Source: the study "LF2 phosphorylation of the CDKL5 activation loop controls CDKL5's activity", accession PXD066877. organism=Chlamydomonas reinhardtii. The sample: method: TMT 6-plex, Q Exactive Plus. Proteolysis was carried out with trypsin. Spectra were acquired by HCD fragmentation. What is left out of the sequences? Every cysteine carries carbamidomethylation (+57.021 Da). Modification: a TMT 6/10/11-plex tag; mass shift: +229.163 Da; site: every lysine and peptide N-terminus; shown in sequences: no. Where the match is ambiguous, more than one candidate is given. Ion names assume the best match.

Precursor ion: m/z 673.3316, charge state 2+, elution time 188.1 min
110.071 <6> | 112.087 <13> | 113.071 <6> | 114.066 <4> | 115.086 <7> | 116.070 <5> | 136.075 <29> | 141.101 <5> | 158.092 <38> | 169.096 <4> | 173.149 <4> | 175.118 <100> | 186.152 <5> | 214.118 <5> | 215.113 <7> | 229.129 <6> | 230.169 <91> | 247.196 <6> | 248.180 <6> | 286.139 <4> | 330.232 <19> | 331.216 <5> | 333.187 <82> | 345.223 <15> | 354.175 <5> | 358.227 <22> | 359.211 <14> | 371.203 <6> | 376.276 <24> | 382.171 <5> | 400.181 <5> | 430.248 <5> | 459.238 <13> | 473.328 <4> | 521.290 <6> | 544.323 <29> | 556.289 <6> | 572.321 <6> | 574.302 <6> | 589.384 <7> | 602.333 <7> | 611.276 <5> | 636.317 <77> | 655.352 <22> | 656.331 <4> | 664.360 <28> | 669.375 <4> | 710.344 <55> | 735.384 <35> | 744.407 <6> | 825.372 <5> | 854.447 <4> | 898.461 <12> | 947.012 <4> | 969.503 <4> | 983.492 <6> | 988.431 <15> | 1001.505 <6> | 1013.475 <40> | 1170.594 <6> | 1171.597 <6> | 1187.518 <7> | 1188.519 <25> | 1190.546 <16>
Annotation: 175.118 y1+, 333.187 y3+, 611.276 y5+, 710.344 y6+, 825.372 y7+, 988.431 y8+, 358.227 b1+, 521.290 b2+, 636.317 b3+, 735.384 b4+, 1013.475 b6+, 158.092 y1-NH3+, 229.129 y2-NH3+, 330.232 a1+, 112.087 R-NH3 immonium, 136.075 Y immonium, 230.169 whole tag
Interpretation: QYDVYDSAR
Reliability: 99%
Next best: n/a
Modifications: only the fixed ones
Precursor mass error: -2.0 ppm
Share of listed intensity explained: 62%
Bonds covered: 6 of 8
Order not fixed by the main ion series: Y5-D6, S7-A8